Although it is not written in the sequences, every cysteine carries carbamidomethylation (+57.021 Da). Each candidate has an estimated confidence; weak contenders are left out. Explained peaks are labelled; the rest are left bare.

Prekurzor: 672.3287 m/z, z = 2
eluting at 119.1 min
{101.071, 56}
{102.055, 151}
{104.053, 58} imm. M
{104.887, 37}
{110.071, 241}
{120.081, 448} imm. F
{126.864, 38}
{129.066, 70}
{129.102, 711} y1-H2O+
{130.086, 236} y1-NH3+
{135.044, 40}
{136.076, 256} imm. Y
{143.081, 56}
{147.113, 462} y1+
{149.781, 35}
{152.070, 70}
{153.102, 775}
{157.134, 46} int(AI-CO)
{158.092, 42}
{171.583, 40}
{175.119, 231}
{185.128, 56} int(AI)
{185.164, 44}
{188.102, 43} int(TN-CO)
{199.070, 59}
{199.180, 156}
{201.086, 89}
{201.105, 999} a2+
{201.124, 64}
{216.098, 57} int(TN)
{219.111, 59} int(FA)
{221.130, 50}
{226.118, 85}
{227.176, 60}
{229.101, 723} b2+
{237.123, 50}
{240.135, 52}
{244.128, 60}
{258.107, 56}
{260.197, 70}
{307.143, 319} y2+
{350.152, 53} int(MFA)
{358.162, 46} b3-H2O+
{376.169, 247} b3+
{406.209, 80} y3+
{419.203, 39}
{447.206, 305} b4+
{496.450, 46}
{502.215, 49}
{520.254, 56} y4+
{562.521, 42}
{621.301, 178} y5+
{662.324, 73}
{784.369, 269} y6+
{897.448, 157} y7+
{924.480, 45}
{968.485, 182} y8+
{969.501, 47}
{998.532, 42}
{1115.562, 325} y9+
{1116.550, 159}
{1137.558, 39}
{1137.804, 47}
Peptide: PMFAIYTNVCK [near certain]
Calculated monoisotopic mass: 1342.6414 Da
Mass error: +1.1 ppm
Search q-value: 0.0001
Precursor neutral mass: 1342.643 Da
Stretches of unproven order: P1-M2

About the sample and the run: Sample origin: Taeniopygia guttata. Experimental condition: run type: fraction series; extract: RIPA buffer protein extract, SDS-PAGE in-gel tryptic digest. Digestion enzyme: trypsin. These are HCD spectra acquired on Q Exactive.